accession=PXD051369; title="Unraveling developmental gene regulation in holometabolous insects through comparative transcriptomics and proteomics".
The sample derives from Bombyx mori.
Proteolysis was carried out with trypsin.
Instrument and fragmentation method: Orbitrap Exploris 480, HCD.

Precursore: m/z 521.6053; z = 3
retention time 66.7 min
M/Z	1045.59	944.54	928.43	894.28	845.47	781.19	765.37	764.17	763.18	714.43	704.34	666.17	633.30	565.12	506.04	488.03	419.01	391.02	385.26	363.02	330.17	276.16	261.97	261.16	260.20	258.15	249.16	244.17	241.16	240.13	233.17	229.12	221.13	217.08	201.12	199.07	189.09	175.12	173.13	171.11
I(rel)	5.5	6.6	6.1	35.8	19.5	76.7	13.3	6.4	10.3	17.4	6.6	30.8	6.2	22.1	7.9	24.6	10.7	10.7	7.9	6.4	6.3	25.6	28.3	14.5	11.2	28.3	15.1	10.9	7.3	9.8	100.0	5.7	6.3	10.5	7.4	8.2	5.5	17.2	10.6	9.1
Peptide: GDPTFTVMGSGKPLR
Chance of being right: 0.90
Molecular formula: C68H111N19O21S
Calculated monoisotopic mass: 1561.7923 Da
Protein: GDP-L-fucose synthase (A0A8R2QY22)
Protein's organism: Bombyx mori
Precursor neutral mass: 1561.794 Da
Fragment matches: 845.47 y8; 714.43 y7; 175.12 y1; 385.26 y3; 944.54 y9; 1045.59 y10